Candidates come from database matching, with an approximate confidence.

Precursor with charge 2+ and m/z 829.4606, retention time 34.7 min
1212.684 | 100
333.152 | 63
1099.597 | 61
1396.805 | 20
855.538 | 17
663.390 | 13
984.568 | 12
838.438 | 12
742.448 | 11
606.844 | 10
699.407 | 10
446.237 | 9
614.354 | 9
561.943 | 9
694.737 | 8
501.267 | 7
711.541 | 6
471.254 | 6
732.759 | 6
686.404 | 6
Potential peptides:
1. FNAILDELKIEQPK - 0.99
Mods: none | Explained intensity: 84% | Backbone bonds with an ion: 9 of 13 | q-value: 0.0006 | Observed mass: 1656.907 Da | Order taken from the database: F1-N2, E11-K14
Fragment matches: 501.267 is y4 | 614.354 is y5 | 742.448 is y6 | 855.538 is y7 | 984.568 is y8 | 1099.597 is y9 | 1212.684 is y10 | 606.844 is y10(2+) | 663.390 is y11(2+) | 1396.805 is y12 | 333.152 is b3 | 446.237 is b4

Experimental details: Sample species: Arabidopsis thaliana. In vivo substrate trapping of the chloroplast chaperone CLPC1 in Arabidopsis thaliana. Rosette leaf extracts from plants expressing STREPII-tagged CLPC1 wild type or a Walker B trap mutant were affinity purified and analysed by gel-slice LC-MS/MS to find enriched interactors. Sample conditions: material: rosette leaf, StrepTactin affinity eluate. The digestion used trypsin. Mass spectrometer used: Q Exactive.